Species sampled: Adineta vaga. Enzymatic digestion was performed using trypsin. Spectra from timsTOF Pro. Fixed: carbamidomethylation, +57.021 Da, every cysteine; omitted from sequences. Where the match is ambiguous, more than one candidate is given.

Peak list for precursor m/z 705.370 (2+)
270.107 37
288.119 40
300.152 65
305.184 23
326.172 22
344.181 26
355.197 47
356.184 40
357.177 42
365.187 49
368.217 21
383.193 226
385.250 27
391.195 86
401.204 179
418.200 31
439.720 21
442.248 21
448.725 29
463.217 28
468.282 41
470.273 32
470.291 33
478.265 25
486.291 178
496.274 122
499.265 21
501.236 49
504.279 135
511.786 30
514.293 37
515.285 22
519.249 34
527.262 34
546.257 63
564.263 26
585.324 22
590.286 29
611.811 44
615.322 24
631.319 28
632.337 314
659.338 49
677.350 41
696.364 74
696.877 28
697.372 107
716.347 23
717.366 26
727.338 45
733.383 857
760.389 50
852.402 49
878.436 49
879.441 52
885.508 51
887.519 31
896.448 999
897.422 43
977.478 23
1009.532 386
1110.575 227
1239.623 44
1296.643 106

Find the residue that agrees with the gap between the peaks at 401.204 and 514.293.
Delta = 113.089; match: leucine or isoleucine (L/I) (residue mass 113.084).

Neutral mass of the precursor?
1408.725 Da, calculated as (m/z − 1.00728) × 2.

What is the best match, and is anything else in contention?
#1 LGETLYTQLTDR (near certain, 99%)

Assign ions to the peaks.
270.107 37 internal GET-H2O
288.119 40 internal GET
300.152 65 b3
305.184 23 unknown
326.172 22 internal ETL-H2O
344.181 26 internal ETL
355.197 47 unknown
356.184 40 unknown
357.177 42 unknown
365.187 49 unknown
368.217 21 unknown
383.193 226 b4-H2O
385.250 27 unknown
391.195 86 y3
401.204 179 b4
418.200 31 unknown
439.720 21 y7-H2O^2
442.248 21 unknown
448.725 29 y7^2
463.217 28 unknown
468.282 41 unknown
470.273 32 unknown
470.291 33 unknown
478.265 25 unknown
486.291 178 a5
496.274 122 b5-H2O
499.265 21 unknown
501.236 49 unknown
504.279 135 y4
511.786 30 unknown
514.293 37 b5
515.285 22 unknown
519.249 34 unknown
527.262 34 unknown
546.257 63 unknown
564.263 26 unknown
585.324 22 unknown
590.286 29 unknown
611.811 44 unknown
615.322 24 unknown
631.319 28 unknown
632.337 314 y5
659.338 49 b6-H2O
677.350 41 b6
696.364 74 precursor-H2O^2
696.877 28 unknown
697.372 107 unknown
716.347 23 unknown
717.366 26 unknown
727.338 45 unknown
733.383 857 y6
760.389 50 b7-H2O
852.402 49 unknown
878.436 49 y7-H2O
879.441 52 y7-H2O 13C
885.508 51 unknown
887.519 31 unknown
896.448 999 y7
897.422 43 unknown
977.478 23 unknown
1009.532 386 y8
1110.575 227 y9
1239.623 44 y10
1296.643 106 y11

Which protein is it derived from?
Nucleolar 27S pre-rRNA processing Urb2/Npa2 C-terminal domain-containing protein (VCS650_LOCUS8959, A0A813Z7E1, Adineta steineri), residues 3 to 14 (other genes whose proteins hold it: 2).

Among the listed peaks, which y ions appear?
y3, y4, y5, y6, y7, y8, y9, y10 and y11.